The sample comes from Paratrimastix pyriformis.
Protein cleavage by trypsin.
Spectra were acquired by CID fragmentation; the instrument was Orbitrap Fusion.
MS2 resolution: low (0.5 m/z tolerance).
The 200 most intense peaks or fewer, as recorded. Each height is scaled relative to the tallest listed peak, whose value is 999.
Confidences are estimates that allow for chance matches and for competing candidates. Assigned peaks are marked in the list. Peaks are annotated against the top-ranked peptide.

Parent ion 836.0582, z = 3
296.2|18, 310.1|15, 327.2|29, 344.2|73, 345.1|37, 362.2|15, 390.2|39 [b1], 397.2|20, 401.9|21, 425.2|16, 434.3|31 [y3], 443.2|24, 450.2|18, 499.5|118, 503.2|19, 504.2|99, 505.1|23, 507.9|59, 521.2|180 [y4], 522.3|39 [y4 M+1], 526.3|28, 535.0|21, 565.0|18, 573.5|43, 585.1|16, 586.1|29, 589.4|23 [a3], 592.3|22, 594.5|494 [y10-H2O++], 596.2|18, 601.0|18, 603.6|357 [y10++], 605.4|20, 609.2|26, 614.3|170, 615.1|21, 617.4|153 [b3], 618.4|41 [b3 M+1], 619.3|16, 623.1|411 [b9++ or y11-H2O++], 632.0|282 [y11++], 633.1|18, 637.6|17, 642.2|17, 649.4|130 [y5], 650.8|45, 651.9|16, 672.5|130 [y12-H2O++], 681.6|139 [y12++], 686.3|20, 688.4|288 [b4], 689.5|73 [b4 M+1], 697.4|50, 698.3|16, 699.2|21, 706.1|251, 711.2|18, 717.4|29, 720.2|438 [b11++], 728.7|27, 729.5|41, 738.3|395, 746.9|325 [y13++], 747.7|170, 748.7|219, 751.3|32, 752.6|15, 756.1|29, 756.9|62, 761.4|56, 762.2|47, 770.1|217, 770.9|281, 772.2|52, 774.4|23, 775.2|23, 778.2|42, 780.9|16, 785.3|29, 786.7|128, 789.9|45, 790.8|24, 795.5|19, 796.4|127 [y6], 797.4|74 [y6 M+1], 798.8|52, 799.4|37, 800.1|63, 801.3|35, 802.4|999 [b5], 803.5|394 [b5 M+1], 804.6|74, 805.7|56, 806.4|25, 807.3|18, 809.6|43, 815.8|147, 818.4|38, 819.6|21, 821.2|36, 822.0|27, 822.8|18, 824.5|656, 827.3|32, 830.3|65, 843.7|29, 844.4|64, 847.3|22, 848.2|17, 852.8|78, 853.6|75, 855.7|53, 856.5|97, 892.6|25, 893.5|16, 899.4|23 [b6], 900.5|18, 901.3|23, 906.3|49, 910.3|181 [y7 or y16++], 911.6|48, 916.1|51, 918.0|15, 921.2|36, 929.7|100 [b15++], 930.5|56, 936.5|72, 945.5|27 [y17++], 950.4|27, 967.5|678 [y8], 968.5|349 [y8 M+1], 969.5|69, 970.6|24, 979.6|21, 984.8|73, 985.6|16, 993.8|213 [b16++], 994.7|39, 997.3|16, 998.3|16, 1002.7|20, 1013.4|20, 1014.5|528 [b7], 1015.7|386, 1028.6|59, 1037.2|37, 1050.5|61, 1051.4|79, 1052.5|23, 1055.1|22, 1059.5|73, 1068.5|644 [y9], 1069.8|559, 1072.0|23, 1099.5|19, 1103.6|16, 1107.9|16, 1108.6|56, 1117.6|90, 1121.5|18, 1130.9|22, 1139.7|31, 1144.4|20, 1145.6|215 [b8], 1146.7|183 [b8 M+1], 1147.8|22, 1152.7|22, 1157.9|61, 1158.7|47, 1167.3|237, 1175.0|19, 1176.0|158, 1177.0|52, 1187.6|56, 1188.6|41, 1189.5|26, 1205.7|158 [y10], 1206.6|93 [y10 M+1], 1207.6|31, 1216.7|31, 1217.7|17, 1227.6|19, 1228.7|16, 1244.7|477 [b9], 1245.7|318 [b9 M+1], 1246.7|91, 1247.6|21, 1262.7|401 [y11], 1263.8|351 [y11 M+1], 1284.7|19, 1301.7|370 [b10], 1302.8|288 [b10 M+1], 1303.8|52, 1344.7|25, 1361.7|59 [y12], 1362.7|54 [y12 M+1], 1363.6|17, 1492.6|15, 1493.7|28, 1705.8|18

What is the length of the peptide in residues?
The peptide is 20 residues long.

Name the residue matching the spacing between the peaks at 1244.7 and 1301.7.
Difference 57.0, in line with glycine (G) (residue mass 57.0).

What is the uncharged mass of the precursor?
The value is 2505.153 Da, the product of (m/z − 1.00728) and 3.

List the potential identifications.
(tmt)-C(cam)NLANPDMVGHTGNFQSC(cam)VR [0.99]

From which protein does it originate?
phosphoglycerate mutase (2,3-diphosphoglycerate-independent) (iPGM, A0SNX3), residues 439 to 458.

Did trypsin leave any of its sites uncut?
No missed cleavages.

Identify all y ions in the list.
y3, y4, y5, y6, y8, y9, y10, y11, y12, y13 and y17.

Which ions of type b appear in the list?
b1, b3, b4, b5, b6, b7, b8, b9, b10, b11, b15 and b16.